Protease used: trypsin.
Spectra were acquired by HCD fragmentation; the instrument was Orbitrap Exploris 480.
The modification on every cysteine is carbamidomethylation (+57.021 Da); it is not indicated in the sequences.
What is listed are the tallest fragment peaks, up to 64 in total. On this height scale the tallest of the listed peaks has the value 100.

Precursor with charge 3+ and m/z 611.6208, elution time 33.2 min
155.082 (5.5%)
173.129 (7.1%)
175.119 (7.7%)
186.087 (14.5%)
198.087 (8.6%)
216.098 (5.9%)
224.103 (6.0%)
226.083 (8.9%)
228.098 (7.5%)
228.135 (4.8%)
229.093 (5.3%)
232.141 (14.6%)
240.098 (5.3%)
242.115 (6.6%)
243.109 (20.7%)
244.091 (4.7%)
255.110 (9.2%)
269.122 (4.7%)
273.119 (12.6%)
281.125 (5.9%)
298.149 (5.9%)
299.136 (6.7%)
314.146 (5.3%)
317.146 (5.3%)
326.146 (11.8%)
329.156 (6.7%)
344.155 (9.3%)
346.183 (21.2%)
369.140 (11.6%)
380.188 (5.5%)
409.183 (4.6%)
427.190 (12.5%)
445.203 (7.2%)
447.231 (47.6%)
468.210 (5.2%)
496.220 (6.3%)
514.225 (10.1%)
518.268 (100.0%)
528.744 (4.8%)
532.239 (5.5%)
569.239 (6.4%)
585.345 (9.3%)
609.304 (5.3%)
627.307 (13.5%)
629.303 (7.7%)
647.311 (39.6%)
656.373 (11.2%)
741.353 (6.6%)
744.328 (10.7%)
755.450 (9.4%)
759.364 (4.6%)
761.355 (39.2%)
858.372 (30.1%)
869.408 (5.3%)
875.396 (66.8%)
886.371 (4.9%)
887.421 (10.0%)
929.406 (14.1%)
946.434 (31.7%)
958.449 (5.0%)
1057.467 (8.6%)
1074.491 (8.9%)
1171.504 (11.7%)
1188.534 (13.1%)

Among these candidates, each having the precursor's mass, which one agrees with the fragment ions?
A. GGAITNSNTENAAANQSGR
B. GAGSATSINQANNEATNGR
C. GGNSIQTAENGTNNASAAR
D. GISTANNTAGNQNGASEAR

B fits best.

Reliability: confident, 99%
Matched peaks: 518.27 is y5, 875.40 is y8, 447.23 is y4, 647.31 is y6, 761.36 is y7, 946.43 is y9, 858.37 is y8-NH3, 346.18 is y3, 243.11 is internal NQ, 232.14 is y2, 186.09 is b3, 929.41 is y9-NH3, 627.31 is b8-H2O, 1188.53 is y11, 273.12 is b4, 427.19 is b6-H2O, 326.15 is b5-H2O, 1171.50 is y11-NH3, 744.33 is y7-NH3, 514.23 is b7-H2O, 887.42 is b10, 344.16 is b5, 255.11 is b4-H2O, 1074.49 is y10, 226.08 is internal NE-H2O, 198.09 is internal TN-H2O, 1057.47 is y10-NH3, 175.12 is y1, 629.30 is y6-H2O, 445.20 is b6, 329.16 is y3-NH3, 741.35 is b9-H2O, 216.10 is internal TN, 532.24 is b7, 229.09 is internal NN, 314.15 is internal NQA, 317.15 is internal GSAT, 869.41 is b10-H2O, 228.14 is internal IN, 528.74 is y10-H2O 2+, 244.09 is internal NE, 759.36 is b9